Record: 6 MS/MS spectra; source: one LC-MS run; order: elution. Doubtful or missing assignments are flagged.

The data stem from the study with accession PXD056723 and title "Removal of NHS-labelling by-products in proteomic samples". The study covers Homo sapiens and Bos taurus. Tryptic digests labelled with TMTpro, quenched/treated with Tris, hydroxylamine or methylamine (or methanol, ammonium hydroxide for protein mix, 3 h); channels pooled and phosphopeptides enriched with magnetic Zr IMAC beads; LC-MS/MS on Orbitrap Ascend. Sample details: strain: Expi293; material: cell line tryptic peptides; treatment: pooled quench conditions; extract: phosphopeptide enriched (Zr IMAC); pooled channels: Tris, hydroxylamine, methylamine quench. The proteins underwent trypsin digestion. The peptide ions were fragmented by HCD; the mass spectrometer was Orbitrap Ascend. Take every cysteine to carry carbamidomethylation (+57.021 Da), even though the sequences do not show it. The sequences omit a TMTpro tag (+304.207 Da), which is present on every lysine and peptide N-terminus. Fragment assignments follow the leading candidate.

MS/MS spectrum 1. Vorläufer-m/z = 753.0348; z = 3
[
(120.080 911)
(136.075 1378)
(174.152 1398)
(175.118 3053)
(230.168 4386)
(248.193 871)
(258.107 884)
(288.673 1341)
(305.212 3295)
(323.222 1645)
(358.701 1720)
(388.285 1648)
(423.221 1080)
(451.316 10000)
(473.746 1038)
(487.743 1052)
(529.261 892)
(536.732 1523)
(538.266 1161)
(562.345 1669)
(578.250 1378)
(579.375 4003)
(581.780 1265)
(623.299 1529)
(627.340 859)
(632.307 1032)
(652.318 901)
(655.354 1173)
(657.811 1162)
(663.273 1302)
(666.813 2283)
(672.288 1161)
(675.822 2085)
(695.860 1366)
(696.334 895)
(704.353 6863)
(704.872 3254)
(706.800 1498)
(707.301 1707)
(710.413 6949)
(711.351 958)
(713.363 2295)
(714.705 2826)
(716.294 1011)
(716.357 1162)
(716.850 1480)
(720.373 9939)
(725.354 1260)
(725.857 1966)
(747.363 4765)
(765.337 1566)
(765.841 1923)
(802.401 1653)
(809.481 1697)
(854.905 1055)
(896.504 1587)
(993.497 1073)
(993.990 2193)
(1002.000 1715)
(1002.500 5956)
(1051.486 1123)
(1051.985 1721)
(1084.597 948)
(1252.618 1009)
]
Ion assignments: 451.32 y1 +K, 579.38 y2 +Q, 710.41 y3 +M, 809.48 y4 +V, 896.50 y5 +S, 1084.60 y7 +ST, 288.67 b2 2+ +RD, 536.73 b6 2+, 562.35 y2-NH3, 713.36 y10-H2O 2+, 358.70 b4-H3PO4 2+, 423.22 b5-H3PO4 2+, 487.74 b6-H3PO4 2+, 538.27 b7-H3PO4 2+, 578.25 b7-H2O 2+, 581.78 b8-H3PO4 2+, 632.31 b9-H3PO4 2+, 672.29 b9-H2O 2+, 675.82 b10-H3PO4 2+, 716.29 b10-NH3 2+, 725.35 b11-H3PO4 2+, 765.34 b11-H2O 2+, 854.91 b13-H3PO4 2+, 720.37 precursor-H3PO4 3+, 747.36 precursor-NH3 3+, 305.21 tag ion, 725.86 b11-H3PO4 2+ iso1, 765.84 b11-H2O 2+ iso1
Sequences that fit:
1) RDAS(ph)EETSTSVMQK | 0.99
PTMs: phosphorylation on S4
Share of listed intensity explained: 52%
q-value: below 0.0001

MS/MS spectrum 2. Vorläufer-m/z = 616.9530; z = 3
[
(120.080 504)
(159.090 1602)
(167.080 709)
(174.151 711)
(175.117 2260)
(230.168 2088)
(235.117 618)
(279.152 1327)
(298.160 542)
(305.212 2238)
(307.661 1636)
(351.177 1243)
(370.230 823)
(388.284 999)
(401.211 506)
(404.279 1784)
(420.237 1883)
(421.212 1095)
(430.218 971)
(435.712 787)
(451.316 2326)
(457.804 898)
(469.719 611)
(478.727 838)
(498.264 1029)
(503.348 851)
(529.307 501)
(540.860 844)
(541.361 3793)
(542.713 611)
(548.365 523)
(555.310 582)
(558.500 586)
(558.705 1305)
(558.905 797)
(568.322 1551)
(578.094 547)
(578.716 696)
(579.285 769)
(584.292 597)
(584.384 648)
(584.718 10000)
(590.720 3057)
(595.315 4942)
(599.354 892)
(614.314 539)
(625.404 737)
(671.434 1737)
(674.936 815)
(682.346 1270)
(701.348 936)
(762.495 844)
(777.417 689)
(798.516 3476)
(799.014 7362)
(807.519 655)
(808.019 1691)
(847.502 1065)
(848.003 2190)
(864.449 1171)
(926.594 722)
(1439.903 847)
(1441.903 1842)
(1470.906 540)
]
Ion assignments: 175.12 y1 +R, 401.21 y3 +PE, 498.26 y4 +P, 595.32 y5 +P, 298.16 y5 2+, 682.35 y6 +S, 420.24 b1 +D, 279.15 b2 2+ +H, 614.31 b3 +G, 307.66 b3 2+, 701.35 b4 +S, 351.18 b4 2+, 777.42 y7-H2O, 864.45 y8-H3PO4, 478.73 b6-H3PO4 2+, 584.29 precursor-H3PO4 3+, 159.09 immonium W, 305.21 tag ion
Sequences that fit:
1) DHGSWS(ph)LSPPPER | 0.95
PTMs: phosphorylation on S6
Share of listed intensity explained: 27%

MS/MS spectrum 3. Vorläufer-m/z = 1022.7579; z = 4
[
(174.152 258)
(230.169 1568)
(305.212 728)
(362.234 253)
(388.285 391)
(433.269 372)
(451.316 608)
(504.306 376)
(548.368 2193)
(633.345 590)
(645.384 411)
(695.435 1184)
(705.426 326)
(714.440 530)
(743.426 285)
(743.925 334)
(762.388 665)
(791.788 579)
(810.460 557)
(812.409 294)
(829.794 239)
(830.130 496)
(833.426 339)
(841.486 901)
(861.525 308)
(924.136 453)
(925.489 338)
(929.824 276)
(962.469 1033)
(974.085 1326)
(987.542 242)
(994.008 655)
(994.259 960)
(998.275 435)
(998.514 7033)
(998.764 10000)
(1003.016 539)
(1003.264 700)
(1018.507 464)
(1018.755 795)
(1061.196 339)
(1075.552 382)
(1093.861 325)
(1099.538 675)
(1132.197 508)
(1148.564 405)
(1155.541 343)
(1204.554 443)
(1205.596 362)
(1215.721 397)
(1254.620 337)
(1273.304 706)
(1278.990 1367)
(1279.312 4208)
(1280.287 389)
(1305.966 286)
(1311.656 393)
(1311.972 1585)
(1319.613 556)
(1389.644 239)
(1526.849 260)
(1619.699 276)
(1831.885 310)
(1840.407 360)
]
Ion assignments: 451.32 y1 +K, 548.37 y2 +P, 695.44 y3 +F, 810.46 y4 +D, 925.49 y5 +D, 743.43 y7 2+ +KQ, 841.49 y9 2+ +PV, 705.43 y10 3+ +K, 829.79 y13 3+ +DEE, 362.23 b1 +G, 433.27 b2 +A, 504.31 b3 +A, 633.35 b4 +E, 762.39 b5 +E, 833.43 b6 +A, 962.47 b7 +E, 1075.55 b8 +L, 1319.61 b10 +ED, 1018.51 precursor-NH3 4+, 305.21 tag ion, 743.93 y7 2+ iso1, 830.13 y13 3+ iso1, 1018.76 precursor-NH3 4+ iso1
Sequences that fit:
1) GAAEEAELEDS(ph)DDEEKPVKQDDFPK | 0.99
PTMs: phosphorylation on S11
Share of listed intensity explained: 25%
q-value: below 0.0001

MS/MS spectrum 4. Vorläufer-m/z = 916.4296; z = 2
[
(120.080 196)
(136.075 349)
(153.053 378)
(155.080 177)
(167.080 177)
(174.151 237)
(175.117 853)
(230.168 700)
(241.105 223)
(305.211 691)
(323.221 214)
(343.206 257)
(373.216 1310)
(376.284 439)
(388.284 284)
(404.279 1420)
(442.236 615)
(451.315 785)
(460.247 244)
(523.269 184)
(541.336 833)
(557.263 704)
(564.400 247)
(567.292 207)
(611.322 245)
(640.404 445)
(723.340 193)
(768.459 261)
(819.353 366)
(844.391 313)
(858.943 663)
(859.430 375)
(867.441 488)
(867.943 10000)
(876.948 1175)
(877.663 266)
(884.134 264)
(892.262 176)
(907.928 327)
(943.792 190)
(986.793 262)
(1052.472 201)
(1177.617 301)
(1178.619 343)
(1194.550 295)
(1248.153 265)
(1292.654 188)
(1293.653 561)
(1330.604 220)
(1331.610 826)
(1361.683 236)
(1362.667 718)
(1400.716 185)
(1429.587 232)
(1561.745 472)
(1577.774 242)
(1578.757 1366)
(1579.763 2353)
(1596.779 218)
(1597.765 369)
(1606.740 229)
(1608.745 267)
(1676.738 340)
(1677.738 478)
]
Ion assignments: 175.12 y1 +R, 373.22 y3 +PT, 404.28 b1 +V, 541.34 b2 +H, 640.40 b3 +V, 768.46 b4 +Q, 1177.62 b7 +FFD, 1292.65 b8 +D, 442.24 y4-H3PO4, 557.26 y5-H3PO4, 819.35 y7-H3PO4, 1330.60 y11-H3PO4, 376.28 a1, 867.44 precursor-H3PO4 2+, 120.08 immonium F, 305.21 tag ion, 1178.62 b7 iso1
Sequences that fit:
1) VHVQFFDDS(ph)PTR | 0.99
PTMs: phosphorylation on S9
Share of listed intensity explained: 25%
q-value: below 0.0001

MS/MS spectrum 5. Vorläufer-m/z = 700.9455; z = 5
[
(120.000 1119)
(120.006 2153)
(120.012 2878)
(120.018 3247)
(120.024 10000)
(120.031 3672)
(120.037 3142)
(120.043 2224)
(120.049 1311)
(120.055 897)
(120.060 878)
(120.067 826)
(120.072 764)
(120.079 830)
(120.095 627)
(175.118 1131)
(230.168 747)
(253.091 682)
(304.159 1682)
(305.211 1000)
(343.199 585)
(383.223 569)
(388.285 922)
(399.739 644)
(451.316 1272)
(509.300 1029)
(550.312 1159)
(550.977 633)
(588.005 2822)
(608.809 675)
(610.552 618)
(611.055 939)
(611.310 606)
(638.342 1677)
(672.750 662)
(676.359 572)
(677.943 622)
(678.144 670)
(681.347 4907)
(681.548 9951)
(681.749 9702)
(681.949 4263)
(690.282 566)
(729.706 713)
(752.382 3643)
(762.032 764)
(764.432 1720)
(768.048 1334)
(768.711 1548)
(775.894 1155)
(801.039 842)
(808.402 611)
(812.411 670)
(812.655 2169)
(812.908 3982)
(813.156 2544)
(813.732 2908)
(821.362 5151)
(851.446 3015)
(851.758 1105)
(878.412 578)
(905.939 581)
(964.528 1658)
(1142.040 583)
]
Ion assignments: 175.12 y1 +R, 304.16 y2 +E, 509.30 b2 +GF, 638.34 b3 +E, 752.38 b4 +N, 851.45 b5 +V, 964.53 b6 +I, 608.81 b8 2+ +HD, 550.31 b9 3+ +K, 588.01 b10 3+ +L, 821.36 y13-H3PO4 2+, 681.35 precursor-H3PO4 5+, 120.08 immonium F, 305.21 tag ion, 681.55 precursor-H3PO4 5+ iso1, 681.75 precursor-H3PO4 5+ iso2, 681.95 precursor-H3PO4 5+ iso3
Sequences that fit:
1) GFENVIHDKLPLQES(ph)EEEEREER | 0.90
PTMs: phosphorylation on S15
Share of listed intensity explained: 44%
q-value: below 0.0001

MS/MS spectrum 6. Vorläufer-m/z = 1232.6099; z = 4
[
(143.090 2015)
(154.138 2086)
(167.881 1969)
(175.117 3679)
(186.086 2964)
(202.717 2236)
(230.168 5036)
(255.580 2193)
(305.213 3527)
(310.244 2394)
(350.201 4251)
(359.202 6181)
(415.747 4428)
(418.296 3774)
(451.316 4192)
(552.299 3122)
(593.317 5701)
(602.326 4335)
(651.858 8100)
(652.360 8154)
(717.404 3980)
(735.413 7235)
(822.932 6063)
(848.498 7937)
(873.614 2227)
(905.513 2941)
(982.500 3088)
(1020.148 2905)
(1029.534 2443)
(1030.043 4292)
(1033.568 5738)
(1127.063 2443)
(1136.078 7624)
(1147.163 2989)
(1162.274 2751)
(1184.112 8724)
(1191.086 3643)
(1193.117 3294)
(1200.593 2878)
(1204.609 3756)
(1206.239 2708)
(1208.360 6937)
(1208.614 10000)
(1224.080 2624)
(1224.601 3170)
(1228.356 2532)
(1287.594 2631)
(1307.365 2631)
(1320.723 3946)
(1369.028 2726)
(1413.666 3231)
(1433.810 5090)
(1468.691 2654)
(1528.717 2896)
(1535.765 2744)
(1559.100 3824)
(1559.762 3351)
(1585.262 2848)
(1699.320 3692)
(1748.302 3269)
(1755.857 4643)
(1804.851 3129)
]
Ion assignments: 175.12 y1 +R, 359.20 y3 +PS, 1029.53 y16 2+, 418.30 b1 +I, 735.41 b4 +ETS, 848.50 b5 +I, 905.51 b6 +G, 1033.57 b7 +Q, 1200.59 b8 +S(ph), 1127.06 y18-NH3 2+, 1191.09 y19-NH3 2+, 1413.67 y23-NH3 2+, 1528.72 y25-NH3 2+, 1585.26 y26-NH3 2+, 1699.32 y28-NH3 2+, 1755.86 y29-NH3 2+, 717.40 b4-H2O, 1228.36 precursor-NH3 4+, 305.21 tag ion, 1030.04 y16 2+ iso1
Sequences that fit:
1) IETSIGQS(ph)TVIIDLTEDSNEQPDSLVDHNKLNSEASPSR | 0.35
2) IETSIGQST(ph)VIIDLTEDSNEQPDSLVDHNKLNSEASPSR | 0.10
3) IETSIGQSTVIIDLTEDSNEQPDSLVDHNKLNSEAS(ph)PSR | 0.10
Too few site-determining ions to place the modification firmly.